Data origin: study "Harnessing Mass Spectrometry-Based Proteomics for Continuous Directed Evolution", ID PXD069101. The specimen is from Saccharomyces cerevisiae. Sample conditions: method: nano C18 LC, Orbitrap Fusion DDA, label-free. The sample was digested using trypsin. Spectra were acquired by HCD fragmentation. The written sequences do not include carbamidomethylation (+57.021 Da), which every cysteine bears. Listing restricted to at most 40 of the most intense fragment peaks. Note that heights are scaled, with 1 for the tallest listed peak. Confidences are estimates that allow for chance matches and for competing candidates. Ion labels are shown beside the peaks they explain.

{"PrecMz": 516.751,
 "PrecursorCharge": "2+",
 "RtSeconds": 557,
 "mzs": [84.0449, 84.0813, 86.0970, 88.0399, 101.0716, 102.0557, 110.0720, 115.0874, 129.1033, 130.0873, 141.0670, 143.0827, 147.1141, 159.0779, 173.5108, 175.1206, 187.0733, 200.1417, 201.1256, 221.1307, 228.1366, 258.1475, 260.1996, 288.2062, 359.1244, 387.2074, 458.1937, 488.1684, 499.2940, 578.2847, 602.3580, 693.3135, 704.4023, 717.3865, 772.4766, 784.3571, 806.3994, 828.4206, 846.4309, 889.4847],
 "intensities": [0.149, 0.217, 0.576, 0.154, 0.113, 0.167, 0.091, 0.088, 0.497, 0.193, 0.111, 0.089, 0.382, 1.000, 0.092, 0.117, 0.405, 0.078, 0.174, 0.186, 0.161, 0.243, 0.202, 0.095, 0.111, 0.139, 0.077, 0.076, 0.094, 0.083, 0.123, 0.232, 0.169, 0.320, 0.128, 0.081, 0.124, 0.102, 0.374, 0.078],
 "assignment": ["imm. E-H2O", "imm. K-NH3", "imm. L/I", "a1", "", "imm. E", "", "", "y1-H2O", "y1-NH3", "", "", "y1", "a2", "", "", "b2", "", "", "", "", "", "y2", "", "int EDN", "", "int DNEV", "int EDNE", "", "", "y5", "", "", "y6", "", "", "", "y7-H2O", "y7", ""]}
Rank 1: DAEDNEVIK
Probability correct: 99%
Modifications: none | Chemical formula: C42H69N11O19 | Share of listed intensity explained: 65% | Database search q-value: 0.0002 | Source protein: Eukaryotic peptide chain release factor subunit 1 (SUP45, P12385) | Taxon: Saccharomyces cerevisiae | Neutral mass: 1031.487 Da | Residues whose order the peaks leave open: D1-A2, N5-V7